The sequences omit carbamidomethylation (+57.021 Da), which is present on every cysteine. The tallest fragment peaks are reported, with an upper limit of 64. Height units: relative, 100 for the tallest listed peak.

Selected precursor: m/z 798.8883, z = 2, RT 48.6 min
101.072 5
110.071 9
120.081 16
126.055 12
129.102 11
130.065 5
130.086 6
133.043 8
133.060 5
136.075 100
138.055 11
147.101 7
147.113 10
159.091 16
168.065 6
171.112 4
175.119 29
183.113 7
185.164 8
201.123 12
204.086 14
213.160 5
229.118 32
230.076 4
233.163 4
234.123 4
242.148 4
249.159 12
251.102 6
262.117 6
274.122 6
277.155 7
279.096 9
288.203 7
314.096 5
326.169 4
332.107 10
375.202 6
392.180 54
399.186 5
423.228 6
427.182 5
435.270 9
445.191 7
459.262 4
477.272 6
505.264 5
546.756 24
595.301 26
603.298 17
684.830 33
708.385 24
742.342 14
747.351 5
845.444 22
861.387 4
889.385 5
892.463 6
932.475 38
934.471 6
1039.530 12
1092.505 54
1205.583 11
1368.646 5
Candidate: IDYLCSHLCFLR (confidence 99%)
Mods: only the fixed ones | Formula: C71H109N19O19S2 | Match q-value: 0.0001 | Measured neutral mass: 1595.762 Da | Order not shown by the fragments: none
Assigned peaks: imm. H = 110.071 | imm. F = 120.081 | imm. C(cam) = 133.043 | imm. Y = 136.075 | y1 = 175.119 | a2 = 201.123 | b2 = 229.118 | int(YL-CO) = 249.159 | int(DY-CO) = 251.102 | int(LC) = 274.122 | int(YL) = 277.155 | int(DY) = 279.096 | y2 = 288.203 | b3 = 392.180 | y6^2 = 423.228 | y3 = 435.270 | a4 = 477.272 | b4 = 505.264 | y8^2 = 546.756 | y4 = 595.301 | y9^2 = 603.298 | y10^2 = 684.830 | y5 = 708.385 | y11^2 = 742.342 | y6 = 845.444 | a7 = 861.387 | b7 = 889.385 | y7 = 932.475 | y8 = 1092.505 | y9 = 1205.583 | y10 = 1368.646

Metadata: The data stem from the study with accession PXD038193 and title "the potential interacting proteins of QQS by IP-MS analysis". Origin (species): Arabidopsis thaliana. Sample details: material: anthers; time: flower stage 12-15; genotype: QQS overexpression (35S:QQS-GFP); extract: anti-GFP immunoprecipitation. The protease used was trypsin. Run on LTQ, fragmented with HCD.